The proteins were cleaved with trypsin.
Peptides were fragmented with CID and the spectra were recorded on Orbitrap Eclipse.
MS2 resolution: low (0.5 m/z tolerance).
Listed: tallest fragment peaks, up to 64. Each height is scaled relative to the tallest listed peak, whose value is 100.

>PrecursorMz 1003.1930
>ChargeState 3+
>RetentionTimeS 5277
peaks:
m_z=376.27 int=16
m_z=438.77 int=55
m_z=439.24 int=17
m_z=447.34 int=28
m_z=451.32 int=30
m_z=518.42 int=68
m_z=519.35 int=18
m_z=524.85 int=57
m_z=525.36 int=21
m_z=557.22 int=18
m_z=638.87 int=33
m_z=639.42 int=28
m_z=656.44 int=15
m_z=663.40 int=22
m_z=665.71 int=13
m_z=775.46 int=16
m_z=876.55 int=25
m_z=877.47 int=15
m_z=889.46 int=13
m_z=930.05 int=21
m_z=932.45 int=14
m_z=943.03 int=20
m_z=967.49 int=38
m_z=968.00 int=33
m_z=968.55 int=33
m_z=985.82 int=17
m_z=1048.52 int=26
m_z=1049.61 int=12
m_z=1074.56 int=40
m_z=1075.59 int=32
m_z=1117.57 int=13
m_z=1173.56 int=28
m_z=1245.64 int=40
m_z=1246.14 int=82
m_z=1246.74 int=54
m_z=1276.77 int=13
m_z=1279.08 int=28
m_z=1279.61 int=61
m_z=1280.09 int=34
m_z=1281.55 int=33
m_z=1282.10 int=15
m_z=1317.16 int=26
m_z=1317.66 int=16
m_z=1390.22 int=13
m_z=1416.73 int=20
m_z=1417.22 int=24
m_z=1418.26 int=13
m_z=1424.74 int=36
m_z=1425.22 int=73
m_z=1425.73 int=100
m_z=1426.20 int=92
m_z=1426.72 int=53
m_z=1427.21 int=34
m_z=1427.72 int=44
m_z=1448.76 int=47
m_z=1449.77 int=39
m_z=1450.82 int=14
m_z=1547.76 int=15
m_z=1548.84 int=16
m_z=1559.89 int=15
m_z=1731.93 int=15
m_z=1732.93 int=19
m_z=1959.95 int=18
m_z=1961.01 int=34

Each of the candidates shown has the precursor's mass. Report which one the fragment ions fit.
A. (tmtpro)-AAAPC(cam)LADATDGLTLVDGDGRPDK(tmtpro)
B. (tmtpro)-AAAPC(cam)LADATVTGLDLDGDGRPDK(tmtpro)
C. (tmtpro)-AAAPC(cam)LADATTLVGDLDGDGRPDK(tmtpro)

(C)
Matched b and y ion counts: 22 for A, 24 for B and 27 for C.

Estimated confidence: confident, 99%
Fragment assignments: 376.27 [b1]; 438.77 [y5++]; 447.34 [b2]; 451.32 [y1]; 518.42 [b3]; 519.35 [b3 isotope]; 524.85 [y7++]; 638.87 [y9++]; 663.40 [y3]; 775.46 [b5]; 876.55 [y5]; 877.47 [y5 isotope]; 932.45 [y15++]; 967.49 [y16++]; 1048.52 [y7]; 1049.61 [y7 isotope]; 1074.56 [b8]; 1075.59 [b8 isotope]; 1117.57 [y19++ or a9]; 1173.56 [b21++]; 1245.64 [y21++]; 1246.74 [b10]; 1276.77 [y9]; 1279.61 [b23++]; 1281.55 [y22++]; 1317.16 [y23++]; 1448.76 [y11]; 1449.77 [y11 isotope]; 1547.76 [y12]; 1548.84 [y12 isotope]; 1559.89 [b13]; 1731.93 [b15]; 1732.93 [b15 isotope]; 1959.95 [b17]